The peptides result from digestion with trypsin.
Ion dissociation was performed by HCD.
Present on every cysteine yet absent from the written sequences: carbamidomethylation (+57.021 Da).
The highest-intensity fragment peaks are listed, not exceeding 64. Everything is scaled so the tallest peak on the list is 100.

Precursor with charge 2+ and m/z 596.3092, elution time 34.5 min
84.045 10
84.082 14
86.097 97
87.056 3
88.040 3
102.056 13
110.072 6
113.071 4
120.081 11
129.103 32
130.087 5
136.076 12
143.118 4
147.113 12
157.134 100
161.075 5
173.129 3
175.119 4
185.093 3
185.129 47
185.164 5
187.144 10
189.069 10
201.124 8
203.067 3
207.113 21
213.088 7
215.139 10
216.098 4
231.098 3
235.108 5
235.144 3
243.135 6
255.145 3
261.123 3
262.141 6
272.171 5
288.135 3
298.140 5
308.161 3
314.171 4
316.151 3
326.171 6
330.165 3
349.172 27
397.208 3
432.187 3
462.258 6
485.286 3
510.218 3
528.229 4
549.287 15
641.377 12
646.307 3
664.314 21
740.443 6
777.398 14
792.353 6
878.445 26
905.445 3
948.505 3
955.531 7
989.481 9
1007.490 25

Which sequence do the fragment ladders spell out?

For precursor m/z 596.3092 and charge 2+: neutral mass 1190.604 Da.

From the C-terminus, the y series, with water plus one proton (19.018) as its origin:
y1 147.113: +128.095 = K
y2 262.141: +115.028 = D
y3 349.172: +87.031 = S
y4 462.258: +113.086 = L/I
y5 549.287: +87.029 = S
y6 664.314: +115.027 = D
y7 777.398: +113.084 = L/I
y8 878.445: +101.047 = T
y9 1007.490: +129.045 = E
From the last y ion to the intact peptide (MH+): 184.12 = a gap (could be A + L/I, in either order)

b ions, from the N-terminus, starting at a proton (1.007):
b2 185.129: +184.122 = a gap (could be A + L/I, in either order)
b3 314.171: +129.042 = E

From these steps alone: <gap 184.122>ETLDSLSDK. Each L may be isoleucine.

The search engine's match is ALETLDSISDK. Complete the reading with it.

AL accounts for the 184.122 gap (calc. 184.121).
Peptide mass: 1190.603 Da (calculated).

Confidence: 99%
Annotation:
ion	m/z
y1	147.113
y2	262.141
y3	349.172
y4	462.258
y5	549.287
y6	664.314
y7	777.398
y8	878.445
y9	1007.490
b2	185.129
b3	314.171
y1-H2O	129.103
y1-NH3	130.087
y6-H2O	646.307
y9-H2O	989.481
b4-H2O	397.208
a2	157.134
int SI-CO	173.129
int TL-CO	187.144
int SI	201.124
int DS	203.067
int ET-H2O	213.088
int TL	215.139
int ET	231.098
int LE	243.135
int LDS-H2O	298.140
int LDS	316.151
int TLD	330.165
E-H2O immonium	84.045
K-NH3 immonium	84.082
L/I immonium	86.097
D immonium	88.040
E immonium	102.056
Likely also present: SFSGAVGVNVPR [z=2] - y1 175.119, b2 235.108, y2 272.171, y4 485.286, y6 641.377, y7 740.443, y10 955.531